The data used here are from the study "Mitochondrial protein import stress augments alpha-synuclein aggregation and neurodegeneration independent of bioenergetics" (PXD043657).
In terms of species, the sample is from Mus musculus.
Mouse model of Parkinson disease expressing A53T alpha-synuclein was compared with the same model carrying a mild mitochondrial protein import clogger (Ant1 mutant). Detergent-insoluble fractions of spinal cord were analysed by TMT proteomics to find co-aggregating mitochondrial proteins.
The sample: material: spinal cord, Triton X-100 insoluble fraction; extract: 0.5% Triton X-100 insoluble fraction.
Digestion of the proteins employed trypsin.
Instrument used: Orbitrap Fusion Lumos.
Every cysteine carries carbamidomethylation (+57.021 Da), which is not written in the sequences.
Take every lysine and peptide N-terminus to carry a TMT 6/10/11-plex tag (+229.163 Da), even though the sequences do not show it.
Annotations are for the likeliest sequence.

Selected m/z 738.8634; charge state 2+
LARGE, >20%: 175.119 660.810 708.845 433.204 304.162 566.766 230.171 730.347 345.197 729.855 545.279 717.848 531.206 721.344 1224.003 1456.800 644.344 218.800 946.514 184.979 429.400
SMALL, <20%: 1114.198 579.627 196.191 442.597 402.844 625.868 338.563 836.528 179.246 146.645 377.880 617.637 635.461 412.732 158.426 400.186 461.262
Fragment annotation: {"175.119": "y1", "304.162": "y2", "433.204": "y3", "566.766": "y9 2+", "345.197": "b1", "545.279": "b3", "644.344": "b4", "531.206": "y4-NH3", "729.855": "precursor-H2O 2+", "730.347": "precursor-NH3 2+", "230.171": "cleaved tag"}
Proposed sequence: DAEVERDEER
Estimated confidence: 99%
Chemical formula: C56[13C]4H98N17[15N]O25
Calculated monoisotopic mass: 1475.7055 Da
Mass error: +4.6 ppm
Intensity explained: 44%
Cleavages seen: 6 of 9
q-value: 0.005
Protein match: Myosin-14 (Myh14, Q6URW6)